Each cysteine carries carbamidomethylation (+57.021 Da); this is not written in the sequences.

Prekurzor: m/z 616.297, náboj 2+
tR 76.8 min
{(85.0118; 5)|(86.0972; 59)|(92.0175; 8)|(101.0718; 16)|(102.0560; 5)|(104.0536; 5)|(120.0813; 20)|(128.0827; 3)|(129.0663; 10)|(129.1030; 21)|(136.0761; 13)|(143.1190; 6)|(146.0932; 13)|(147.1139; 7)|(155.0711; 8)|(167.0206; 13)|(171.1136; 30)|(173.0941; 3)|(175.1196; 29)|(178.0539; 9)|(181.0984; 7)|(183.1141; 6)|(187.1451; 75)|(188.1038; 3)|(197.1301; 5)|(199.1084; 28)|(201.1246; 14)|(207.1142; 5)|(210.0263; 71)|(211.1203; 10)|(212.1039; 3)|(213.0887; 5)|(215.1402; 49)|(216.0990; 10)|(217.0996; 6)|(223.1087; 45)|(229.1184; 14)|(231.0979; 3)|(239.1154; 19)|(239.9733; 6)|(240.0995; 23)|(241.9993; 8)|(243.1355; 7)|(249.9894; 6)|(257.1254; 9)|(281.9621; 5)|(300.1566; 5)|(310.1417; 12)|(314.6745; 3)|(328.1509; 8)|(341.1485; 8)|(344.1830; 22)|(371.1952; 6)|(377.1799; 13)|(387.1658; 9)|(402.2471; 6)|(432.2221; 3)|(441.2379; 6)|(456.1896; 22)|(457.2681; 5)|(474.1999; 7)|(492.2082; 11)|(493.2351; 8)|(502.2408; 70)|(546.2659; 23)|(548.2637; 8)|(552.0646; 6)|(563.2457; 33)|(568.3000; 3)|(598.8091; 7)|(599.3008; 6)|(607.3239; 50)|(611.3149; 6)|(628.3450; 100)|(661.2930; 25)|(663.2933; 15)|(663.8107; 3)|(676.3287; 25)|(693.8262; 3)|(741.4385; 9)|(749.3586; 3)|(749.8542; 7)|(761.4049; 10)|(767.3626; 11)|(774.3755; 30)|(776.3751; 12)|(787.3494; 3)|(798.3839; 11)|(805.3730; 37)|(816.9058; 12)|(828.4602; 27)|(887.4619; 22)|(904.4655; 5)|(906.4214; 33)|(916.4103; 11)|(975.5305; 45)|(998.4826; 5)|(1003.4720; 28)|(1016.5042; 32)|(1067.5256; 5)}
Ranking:
1. LDPTELADSDR (good, 90%)
Chemical formula: C50H82N14O22 | Theoretical neutral mass: 1230.5728 Da | Intensity explained: 26% | Bonds covered: 8 of 10 | Observed mass: 1230.579 Da
Peak identities:
86.0972 immonium L/I
102.0560 immonium E
175.1196 y1
201.1246 a2
229.1184 b2
300.1566 internal-LAD
310.1417 internal-PTE-H2O
328.1509 internal-PTE
377.1799 y3
441.2379 internal-PTEL
474.1999 y4-H2O
492.2082 y4
493.2351 y9-H2O^2+
502.2408 y9^2+
563.2457 y5
676.3287 y6
805.3730 y7
906.4214 y8
1003.4720 y9
Likely also present: TLELLDNGAER (2+, m/z 615.82): b2 215.1402, b3 344.1830, y4 432.2221, b4 457.2681, y5 546.2659, y6 661.2930, y7 774.3755, y8 887.4619, y9 1016.5042

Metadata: enzyme=trypsin. Measured on Q Exactive.